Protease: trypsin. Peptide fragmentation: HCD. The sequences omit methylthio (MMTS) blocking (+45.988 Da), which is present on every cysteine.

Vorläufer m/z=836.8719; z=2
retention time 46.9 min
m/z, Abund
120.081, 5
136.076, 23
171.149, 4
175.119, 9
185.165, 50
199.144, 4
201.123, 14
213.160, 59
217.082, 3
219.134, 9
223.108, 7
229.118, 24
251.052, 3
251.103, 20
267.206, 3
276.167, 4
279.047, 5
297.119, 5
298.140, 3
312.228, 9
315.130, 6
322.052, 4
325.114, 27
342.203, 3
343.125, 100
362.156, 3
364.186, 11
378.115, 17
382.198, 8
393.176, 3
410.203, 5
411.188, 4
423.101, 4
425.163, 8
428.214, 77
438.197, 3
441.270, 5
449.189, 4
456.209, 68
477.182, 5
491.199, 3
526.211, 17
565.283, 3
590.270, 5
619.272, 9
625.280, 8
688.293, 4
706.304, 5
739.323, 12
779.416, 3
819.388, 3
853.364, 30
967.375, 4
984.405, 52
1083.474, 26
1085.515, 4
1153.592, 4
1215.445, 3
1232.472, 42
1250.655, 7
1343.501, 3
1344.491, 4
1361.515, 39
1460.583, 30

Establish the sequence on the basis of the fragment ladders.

With m/z 836.8719 and charge 2+, the precursor has a neutral mass of 1671.729 Da.

The y-ion series, read from the C-terminus, with a start of 19.018 (water plus a proton):
y1 175.119: +156.101 = R
y2 276.167: +101.048 = T
y3 425.163: +148.996 = C(+45.99)
y4 526.211: +101.048 = T
y5 625.280: +99.069 = V
y6 739.323: +114.043 = N
y7 853.364: +114.041 = N
y8 984.405: +131.041 = M
y9 1083.474: +99.069 = V
y10 1232.472: +148.998 = C(+45.99)
y11 1361.515: +129.043 = E
y12 1460.583: +99.068 = V
Spacing between the final y ion and MH+: 212.15 = perhaps L/I + V (order unknown)

Start at 1.007 (a proton) and follow the b series from the N-terminus:
b2 213.160: +212.153 = perhaps L/I + V (order unknown)
b3 312.228: +99.068 = V
b4 441.270: +129.042 = E
b5 590.270: +149.000 = C(+45.99)

Partial sequence: <212.153>VECVMNNVTCTR.

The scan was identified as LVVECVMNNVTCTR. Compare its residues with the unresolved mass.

The gap of 212.153 is LV, calculated 212.152.
Total: 1671.727 Da calculated, 1671.729 Da from the precursor.

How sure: 99%
Ions assigned: 213.160 = b2; 984.405 = y8; 185.165 = a2; 1232.472 = y10; 1361.515 = y11; 853.364 = y7; 1460.583 = y12; 1083.474 = y9; 229.118 = int(VE); 526.211 = y4; 378.115 = int(VEC); 201.123 = int(VT); 739.323 = y6; 175.119 = y1; 312.228 = b3; 625.280 = y5; 425.163 = y3; 590.270 = b5; 477.182 = int(VVEC); 279.047 = int(EC); 441.270 = b4; 199.144 = int(VV); 276.167 = y2; 171.149 = int(VV-CO); 967.375 = y8-NH3; 1344.491 = y11-NH3; 1215.445 = y10-NH3; 1343.501 = y11-H2O; 251.052 = int(TC)